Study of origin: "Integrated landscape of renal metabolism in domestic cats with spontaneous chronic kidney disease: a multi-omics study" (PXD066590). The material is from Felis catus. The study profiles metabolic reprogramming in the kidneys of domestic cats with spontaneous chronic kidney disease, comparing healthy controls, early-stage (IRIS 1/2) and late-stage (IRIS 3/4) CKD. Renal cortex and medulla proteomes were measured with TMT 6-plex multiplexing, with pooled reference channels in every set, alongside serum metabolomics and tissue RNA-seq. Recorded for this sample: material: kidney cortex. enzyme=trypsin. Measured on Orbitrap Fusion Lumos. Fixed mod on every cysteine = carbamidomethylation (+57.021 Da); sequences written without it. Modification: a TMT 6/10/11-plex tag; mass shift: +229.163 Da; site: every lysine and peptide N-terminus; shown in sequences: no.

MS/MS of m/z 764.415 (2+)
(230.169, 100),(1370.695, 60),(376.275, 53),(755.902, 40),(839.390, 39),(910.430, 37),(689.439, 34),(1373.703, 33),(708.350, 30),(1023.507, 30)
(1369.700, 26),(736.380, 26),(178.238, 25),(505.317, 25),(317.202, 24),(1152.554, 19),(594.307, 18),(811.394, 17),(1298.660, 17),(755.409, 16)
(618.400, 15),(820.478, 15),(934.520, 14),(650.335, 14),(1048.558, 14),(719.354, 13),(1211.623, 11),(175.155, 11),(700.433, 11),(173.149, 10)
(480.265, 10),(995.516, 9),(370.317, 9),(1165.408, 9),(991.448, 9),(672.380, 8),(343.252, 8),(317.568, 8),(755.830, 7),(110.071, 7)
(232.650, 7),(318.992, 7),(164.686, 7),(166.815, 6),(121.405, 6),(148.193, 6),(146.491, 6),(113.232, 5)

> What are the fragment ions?
230.169 tag ion
317.202 b1
376.275 y1
480.265 b2
505.317 y2
594.307 b3
618.400 y3
689.439 y4
708.350 b4
755.409 p-18^2
755.902 p-17^2
811.394 a5
820.478 y5
839.390 b5
910.430 b6
934.520 y6
995.516 a7
1023.507 b7
1048.558 y7
1152.554 b8
1211.623 y8

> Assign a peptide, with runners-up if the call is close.
  SYNNMALEK, 99%

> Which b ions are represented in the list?
b1, b2, b3, b4, b5, b6, b7 and b8.

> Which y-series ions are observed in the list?
y1, y2, y3, y4, y5, y6, y7 and y8.